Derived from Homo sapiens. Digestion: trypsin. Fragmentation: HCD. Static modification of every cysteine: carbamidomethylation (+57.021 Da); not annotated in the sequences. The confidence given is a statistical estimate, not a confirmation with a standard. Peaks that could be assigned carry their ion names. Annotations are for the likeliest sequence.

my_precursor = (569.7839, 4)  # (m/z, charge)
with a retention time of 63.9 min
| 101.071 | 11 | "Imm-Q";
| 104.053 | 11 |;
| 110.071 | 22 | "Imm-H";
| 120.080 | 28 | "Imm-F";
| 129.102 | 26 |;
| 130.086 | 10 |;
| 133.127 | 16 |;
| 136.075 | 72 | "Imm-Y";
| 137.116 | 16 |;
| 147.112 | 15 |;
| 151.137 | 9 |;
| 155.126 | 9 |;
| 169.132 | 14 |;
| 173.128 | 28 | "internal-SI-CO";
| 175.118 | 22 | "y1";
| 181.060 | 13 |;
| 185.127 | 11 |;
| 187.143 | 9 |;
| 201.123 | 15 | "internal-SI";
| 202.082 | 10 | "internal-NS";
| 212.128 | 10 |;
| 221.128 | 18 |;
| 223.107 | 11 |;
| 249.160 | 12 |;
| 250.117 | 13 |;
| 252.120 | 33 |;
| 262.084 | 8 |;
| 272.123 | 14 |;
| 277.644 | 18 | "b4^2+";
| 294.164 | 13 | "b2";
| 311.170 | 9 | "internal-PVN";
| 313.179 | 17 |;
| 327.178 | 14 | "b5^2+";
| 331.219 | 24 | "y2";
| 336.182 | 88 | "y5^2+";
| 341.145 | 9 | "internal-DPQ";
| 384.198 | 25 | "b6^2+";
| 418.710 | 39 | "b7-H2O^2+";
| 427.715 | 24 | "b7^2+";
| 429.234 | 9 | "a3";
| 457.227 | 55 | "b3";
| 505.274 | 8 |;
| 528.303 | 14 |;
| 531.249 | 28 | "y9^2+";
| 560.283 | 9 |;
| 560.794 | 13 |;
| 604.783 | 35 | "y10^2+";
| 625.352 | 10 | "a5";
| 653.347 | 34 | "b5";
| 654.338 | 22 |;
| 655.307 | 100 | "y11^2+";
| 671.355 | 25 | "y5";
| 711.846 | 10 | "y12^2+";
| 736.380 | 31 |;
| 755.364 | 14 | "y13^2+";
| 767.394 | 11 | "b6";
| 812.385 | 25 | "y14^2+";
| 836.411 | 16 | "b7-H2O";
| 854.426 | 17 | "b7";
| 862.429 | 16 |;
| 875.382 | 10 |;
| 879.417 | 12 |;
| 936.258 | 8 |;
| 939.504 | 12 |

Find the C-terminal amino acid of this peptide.
Residue: arginine (R).

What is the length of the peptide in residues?
19 amino acid residues.

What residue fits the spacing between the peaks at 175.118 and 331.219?
Here the gap is 156.101, a match for arginine (R) with its residue mass of 156.101.

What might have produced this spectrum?
RHYPVNSITFSSTDPQDRR (0.99)